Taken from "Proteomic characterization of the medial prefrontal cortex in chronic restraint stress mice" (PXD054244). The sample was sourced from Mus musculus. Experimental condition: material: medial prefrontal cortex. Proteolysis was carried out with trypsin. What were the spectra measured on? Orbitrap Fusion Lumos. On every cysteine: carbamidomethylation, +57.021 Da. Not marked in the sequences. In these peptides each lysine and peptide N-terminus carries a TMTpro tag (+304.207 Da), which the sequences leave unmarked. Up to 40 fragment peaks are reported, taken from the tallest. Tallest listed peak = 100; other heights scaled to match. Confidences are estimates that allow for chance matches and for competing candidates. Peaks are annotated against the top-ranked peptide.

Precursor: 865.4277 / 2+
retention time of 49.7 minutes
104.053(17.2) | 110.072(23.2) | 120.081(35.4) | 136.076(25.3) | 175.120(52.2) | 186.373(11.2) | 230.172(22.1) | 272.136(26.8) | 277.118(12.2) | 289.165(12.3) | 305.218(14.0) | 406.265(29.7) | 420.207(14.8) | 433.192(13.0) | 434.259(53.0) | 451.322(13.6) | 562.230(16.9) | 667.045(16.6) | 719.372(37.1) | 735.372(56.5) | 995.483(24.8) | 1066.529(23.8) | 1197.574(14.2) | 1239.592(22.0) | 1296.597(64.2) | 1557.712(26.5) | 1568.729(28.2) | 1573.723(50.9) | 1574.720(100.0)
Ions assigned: 104.053 -> imm. M; 120.081 -> imm. F; 175.120 -> y1; 272.136 -> y2-17; 277.118 -> int(FE); 289.165 -> y2; 305.218 -> tag ion; 406.265 -> a1; 420.207 -> y3; 433.192 -> int(GPMF); 434.259 -> b1; 719.372 -> b4; 735.372 -> y6; 995.483 -> b6; 1066.529 -> b7; 1197.574 -> b8; 1239.592 -> y10; 1296.597 -> y11
Putative peptide: EGPMFEAMIMNR
How sure: very strong, 99%
Could also be: none
Error: +5.0 ppm
Intensity explained: 61%
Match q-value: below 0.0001
Taxon: Mus musculus
Precursor neutral mass: 1728.841 Da
Order taken from the database: P3-M4, F5-E6